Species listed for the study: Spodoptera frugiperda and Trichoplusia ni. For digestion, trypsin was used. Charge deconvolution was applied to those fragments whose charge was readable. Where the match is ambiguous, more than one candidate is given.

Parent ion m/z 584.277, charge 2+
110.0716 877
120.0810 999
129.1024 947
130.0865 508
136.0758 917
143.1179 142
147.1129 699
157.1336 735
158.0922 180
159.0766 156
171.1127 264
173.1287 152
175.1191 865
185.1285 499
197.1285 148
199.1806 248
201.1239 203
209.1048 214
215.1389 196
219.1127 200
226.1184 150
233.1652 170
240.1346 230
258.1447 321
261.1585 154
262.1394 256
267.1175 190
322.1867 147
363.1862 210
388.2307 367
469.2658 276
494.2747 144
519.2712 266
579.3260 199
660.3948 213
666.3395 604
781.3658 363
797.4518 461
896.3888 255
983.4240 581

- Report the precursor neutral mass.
  Neutral mass: 1166.539 Da; formula: (m/z − 1.00728) × 2.

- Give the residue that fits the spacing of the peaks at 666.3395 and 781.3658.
  The separation is 115.0263, consistent with aspartate (D) at residue mass 115.0269.

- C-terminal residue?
  Arginine (R)

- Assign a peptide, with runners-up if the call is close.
  1. LASN[Deamidated]DFMGGVR	99%

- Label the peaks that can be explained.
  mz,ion
120.0810,immonium F
175.1191,y1
157.1336,a2
666.3395,y6
983.4240,y9
185.1285,b2
388.2307,y4
781.3658,y7
519.2712,y5
896.3888,y8
158.0922,y1-NH3